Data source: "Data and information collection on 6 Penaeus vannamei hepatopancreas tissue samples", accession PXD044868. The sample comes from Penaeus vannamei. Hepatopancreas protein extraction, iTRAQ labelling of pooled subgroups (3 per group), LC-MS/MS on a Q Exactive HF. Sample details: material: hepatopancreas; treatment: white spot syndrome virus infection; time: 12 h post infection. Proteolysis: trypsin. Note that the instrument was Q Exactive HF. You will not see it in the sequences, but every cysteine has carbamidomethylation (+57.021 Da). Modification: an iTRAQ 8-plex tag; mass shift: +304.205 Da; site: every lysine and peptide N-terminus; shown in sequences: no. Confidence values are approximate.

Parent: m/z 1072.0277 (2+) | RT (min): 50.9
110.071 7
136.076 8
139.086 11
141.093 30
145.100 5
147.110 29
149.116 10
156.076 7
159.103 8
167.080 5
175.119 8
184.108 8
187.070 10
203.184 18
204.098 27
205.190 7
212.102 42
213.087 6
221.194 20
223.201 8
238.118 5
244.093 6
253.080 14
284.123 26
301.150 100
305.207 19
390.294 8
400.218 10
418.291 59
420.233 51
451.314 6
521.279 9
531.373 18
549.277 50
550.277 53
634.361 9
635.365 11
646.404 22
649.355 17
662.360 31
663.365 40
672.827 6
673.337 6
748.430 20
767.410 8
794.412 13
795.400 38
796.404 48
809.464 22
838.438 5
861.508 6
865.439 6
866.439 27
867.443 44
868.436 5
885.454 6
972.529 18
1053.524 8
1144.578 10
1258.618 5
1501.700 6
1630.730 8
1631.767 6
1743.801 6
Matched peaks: y2 at 204.098 | y3 at 301.150 | y4 at 400.218 | b1 at 418.291 | b2 at 531.373 | b3 at 646.404 | b4 at 809.464 | b5 at 972.529 | b7 at 1144.578 | b8 at 1258.618 | b10 at 1501.700 | b11 at 1630.730 | b12 at 1743.801 | y2-NH3 at 187.070 | y3-NH3 at 284.123 | a1 at 390.294 | imm Y at 136.076
Top hit: IIDYYGDNQDEIVPNA
Confidence: very strong, 99%
Also possible: none
Chemical formula: C88[13C]7H143N22[15N]O33
Monoisotopic mass: 2142.0424 Da
Share of listed intensity explained: 31%
Bonds covered: 12 of 15
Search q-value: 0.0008
Peptide ends: one end was not made by the enzyme
Residues whose order the peaks leave open: G6-D7, Q9-D10, N15-A16